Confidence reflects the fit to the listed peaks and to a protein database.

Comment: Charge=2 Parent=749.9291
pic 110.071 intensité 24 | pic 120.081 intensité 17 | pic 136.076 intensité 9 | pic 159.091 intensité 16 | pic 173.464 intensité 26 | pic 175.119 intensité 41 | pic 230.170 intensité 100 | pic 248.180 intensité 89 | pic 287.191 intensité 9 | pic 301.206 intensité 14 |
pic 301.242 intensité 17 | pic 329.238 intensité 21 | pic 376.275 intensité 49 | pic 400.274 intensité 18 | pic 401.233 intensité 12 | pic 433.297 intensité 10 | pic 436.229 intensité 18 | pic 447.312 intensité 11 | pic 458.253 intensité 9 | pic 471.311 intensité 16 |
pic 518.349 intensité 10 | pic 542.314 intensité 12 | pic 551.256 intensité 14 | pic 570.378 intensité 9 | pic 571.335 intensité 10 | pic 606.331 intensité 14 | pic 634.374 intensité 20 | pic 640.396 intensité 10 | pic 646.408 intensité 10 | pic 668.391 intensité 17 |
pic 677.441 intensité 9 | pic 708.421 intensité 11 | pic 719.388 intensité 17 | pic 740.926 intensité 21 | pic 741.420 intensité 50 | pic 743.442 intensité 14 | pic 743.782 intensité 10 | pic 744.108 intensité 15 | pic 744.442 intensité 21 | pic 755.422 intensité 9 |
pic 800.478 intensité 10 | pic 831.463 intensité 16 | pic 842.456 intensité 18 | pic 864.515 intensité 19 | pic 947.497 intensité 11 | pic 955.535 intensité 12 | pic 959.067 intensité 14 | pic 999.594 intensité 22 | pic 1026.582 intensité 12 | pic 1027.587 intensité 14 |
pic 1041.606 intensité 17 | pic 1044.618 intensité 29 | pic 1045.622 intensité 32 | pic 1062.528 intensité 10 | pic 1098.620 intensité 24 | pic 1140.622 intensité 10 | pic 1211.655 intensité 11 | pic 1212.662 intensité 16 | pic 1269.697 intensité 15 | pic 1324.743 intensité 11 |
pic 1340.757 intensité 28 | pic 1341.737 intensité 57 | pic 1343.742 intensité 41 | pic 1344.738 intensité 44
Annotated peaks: 230.170 = tag ion | 741.420 = precursor-NH3 2+ | 175.119 = y1 | 1098.620 = y11 | 740.926 = precursor-H2O 2+ | 744.442 = y7 | 842.456 = b7 | 668.391 = b5 | 1041.606 = y10 | 1212.662 = y12 | 831.463 = y8 | 1027.587 = b9 iso1 | 955.535 = b8 | 1026.582 = b9 | 401.233 = b2 | 1211.655 = b11 | 1324.743 = b12 | 1140.622 = b10 | 640.396 = a5 | 458.253 = b3 | 287.191 = b1 | 755.422 = b6
Shortlist:
1) [TMT6plex]-GNGPISSLANALR - very strong
Intensity explained: 35% | Backbone bonds with an ion: 11 of 12 | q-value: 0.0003 | Protein: 2-isopropylmalate synthase (CTHT_0012270, G0S142) | Residues: 503-515 | Protein's organism: Chaetomium thermophilum | Residues whose order the peaks leave open: P4-I5
Likely also present: [TMT6plex]-VAFGDIDDFNR (2+), giving 400.274 = b2 | 436.229 = y3 | 551.256 = y4 | 719.388 = b5 | 947.497 = b7 | 1062.528 = b8

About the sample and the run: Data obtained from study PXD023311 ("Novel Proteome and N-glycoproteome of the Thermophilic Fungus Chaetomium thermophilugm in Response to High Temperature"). Organism of origin: Thermochaetoides thermophila. Sample conditions: strain: CGMCC 3.17990; material: mycelium; medium: CCM medium; time: 3 days growth; temperature: 30, 50 and 55 °C mixed in one TMT set; fraction: 12. Protein digestion was performed with trypsin. Tandem mass spectra were obtained on Q Exactive Plus by means of HCD fragmentation.